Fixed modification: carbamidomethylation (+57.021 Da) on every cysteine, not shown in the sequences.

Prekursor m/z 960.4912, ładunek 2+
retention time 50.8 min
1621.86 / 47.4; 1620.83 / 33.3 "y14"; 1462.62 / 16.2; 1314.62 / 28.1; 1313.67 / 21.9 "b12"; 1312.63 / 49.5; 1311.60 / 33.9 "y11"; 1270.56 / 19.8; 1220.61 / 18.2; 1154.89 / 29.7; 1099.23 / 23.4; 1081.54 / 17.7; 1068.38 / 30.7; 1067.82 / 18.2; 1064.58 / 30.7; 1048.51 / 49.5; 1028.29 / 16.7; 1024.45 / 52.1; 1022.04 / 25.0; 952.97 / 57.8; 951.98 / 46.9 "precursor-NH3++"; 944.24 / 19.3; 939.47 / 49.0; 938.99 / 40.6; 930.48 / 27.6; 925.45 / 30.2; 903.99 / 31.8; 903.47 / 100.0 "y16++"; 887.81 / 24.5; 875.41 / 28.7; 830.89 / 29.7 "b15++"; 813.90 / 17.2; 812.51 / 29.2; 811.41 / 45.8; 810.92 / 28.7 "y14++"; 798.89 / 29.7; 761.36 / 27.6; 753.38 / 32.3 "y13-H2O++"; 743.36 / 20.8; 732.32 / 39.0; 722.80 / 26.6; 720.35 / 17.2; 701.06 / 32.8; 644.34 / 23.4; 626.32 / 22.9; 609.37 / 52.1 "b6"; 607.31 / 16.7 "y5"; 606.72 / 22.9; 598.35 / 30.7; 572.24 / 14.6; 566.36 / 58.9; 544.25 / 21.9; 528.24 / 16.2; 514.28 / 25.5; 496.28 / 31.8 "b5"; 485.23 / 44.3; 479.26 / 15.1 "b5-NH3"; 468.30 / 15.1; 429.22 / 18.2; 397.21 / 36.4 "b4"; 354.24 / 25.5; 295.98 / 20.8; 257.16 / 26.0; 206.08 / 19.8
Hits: {"(carb)-AGKPVICATQMLESMIK": "very weak"}

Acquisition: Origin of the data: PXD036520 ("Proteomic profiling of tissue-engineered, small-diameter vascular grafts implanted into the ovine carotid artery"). Organism: Ovis aries. Protease for the digest: trypsin. Which instrument? timsTOF Pro.